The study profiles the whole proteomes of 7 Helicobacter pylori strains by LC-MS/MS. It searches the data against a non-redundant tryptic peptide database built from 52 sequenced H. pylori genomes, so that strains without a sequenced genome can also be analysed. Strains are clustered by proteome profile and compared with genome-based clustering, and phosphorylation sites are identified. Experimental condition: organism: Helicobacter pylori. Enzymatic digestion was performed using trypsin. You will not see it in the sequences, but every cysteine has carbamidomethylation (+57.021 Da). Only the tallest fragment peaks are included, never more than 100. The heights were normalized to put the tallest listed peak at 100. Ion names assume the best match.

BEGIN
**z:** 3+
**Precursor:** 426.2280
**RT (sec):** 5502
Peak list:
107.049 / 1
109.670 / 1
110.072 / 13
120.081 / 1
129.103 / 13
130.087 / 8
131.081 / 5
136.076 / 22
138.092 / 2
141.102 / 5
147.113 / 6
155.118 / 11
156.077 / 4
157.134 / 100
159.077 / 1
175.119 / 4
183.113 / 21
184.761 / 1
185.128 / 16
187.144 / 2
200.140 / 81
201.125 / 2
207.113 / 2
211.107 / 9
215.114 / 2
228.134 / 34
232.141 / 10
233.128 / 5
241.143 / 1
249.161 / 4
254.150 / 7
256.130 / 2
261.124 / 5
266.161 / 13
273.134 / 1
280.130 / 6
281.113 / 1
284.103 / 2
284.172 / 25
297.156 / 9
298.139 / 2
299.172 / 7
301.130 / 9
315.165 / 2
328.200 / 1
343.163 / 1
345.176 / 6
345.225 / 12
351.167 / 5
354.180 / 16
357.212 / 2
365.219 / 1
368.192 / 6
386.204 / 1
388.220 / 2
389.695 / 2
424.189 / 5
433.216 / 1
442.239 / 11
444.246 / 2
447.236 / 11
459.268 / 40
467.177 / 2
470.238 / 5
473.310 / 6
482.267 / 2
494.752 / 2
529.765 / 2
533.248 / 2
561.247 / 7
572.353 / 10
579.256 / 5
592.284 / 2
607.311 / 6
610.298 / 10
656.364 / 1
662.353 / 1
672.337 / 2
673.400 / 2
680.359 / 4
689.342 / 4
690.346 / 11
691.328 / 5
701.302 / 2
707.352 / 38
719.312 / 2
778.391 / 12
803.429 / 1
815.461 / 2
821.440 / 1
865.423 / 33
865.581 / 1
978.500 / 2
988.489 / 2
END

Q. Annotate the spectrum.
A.
y1 +K 147.113
y2 +H 284.172
y3 +Y 447.236
y4 +Y 610.298
y5 +P 707.352
y5++ 354.180
y6 +A 778.391
y6++ 389.695
y7 +S 865.423
y7++ 433.216
y8 +L 978.500
b2 +AL 185.128
b3 +N 299.172
y1-H2O 129.103
y1-NH3 130.087
y2-H2O 266.161
b5-NH3 482.267
a2 157.134
int SA-CO 131.081
int SA 159.077
int LS-H2O 183.113
int LN-CO 200.140
int LS 201.125
int LN 228.134
int PY-CO 233.128
int SAP 256.130
int PY 261.124
int YH-CO 273.134
int NLS-H2O 297.156
int YH 301.130
int NLS 315.165
int NLSA 386.204
int PYY 424.189
int PYYH 561.247
H immonium 110.072
Y immonium 136.076

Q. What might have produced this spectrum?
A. ALNLSAPYYHK - confident

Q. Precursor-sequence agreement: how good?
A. Against the calculated m/z of 426.2277, the error is +0.8 ppm.

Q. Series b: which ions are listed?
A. b2 and b3.

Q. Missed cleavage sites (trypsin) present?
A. None present.